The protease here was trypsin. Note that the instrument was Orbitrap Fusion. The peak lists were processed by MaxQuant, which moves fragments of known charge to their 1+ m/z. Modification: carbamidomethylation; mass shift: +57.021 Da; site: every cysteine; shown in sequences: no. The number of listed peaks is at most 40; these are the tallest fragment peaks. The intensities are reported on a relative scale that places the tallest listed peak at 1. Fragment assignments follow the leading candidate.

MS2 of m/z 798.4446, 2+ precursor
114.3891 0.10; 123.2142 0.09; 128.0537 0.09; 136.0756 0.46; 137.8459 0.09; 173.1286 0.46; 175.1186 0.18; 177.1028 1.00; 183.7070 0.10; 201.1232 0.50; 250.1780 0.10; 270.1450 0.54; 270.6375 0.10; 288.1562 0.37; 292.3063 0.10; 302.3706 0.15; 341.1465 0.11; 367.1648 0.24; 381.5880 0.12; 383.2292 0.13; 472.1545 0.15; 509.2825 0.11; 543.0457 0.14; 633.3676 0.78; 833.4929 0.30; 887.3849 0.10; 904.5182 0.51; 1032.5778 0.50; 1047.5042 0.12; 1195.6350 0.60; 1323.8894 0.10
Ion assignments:
ion	m/z
y1 +R	175.1186
y5	633.3676
y7 +SI	833.4929
y8 +A	904.5182
y9 +Q	1032.5778
y10 +Y	1195.6350
b2 +SL	201.1232
b3 +S	288.1562
b3-H2O	270.1450
b4-H2O	383.2292
a2	173.1286
immonium Y	136.0756
Peptide call: SLSIYQASIPTFLR
Match probability: 99%
Competing matches: n/a
PTMs: none
Molecular formula: C74H118N18O21
Theoretical neutral mass: 1594.8719 Da
Precursor mass error: +1.7 ppm
Matched intensity: 63%
Backbone bonds with an ion: 8 of 13
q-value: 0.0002
Measured neutral mass: 1594.875 Da
Residues the ladder does not order: S1-L2, S8-I9, P10-L13